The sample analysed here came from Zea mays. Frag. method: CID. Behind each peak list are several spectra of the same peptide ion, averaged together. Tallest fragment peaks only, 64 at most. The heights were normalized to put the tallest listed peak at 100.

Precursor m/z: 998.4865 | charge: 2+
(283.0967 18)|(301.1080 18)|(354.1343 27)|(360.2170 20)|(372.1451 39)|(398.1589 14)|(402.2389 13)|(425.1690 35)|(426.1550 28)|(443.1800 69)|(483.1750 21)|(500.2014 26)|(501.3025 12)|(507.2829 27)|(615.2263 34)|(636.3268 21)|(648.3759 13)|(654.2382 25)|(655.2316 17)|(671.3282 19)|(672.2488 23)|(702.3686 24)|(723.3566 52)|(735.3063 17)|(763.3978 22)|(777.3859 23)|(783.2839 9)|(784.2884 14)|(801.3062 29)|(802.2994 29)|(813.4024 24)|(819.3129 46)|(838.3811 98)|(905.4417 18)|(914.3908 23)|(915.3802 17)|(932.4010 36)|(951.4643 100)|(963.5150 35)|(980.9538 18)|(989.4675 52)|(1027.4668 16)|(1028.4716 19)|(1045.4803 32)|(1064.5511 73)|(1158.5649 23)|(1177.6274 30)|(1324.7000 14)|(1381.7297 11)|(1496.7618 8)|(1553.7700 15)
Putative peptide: EGNAAGN[Deamidated]GFLLLDSEFNVK
ID confidence: confident, 99%
Molecular formula: C88H134N22O31; Intensity explained: 84%
Annotated peaks: y3 +NVK = 360.2170; y4 +F = 507.2829; y5 +E = 636.3268; y6 +S = 723.3566; y7 +D = 838.3811; y8 +L = 951.4643; y9 +L = 1064.5511; y10 +L = 1177.6274; y11 +F = 1324.7000; y12 +G = 1381.7297; y13 +N[Deamidated] = 1496.7618; y14 +G = 1553.7700; y14++ = 777.3859; y17++ +NAA = 905.4417; b3 +EGN = 301.1080; b4 +A = 372.1451; b5 +A = 443.1800; b6 +G = 500.2014; b7 +N[Deamidated] = 615.2263; b8 +G = 672.2488; b9 +F = 819.3129; b10 +L = 932.4010; b11 +L = 1045.4803; b12 +L = 1158.5649; b3-H2O = 283.0967; b4-H2O = 354.1343; b5-H2O = 425.1690; b5-NH3 = 426.1550; b6-NH3 = 483.1750; b8-H2O = 654.2382; b8-NH3 = 655.2316; b9-H2O = 801.3062; b9-NH3 = 802.2994; b10-H2O = 914.3908; b10-NH3 = 915.3802; b11-H2O = 1027.4668; prec-H2O++ = 989.4675; b11-H2O iso1 = 1028.4716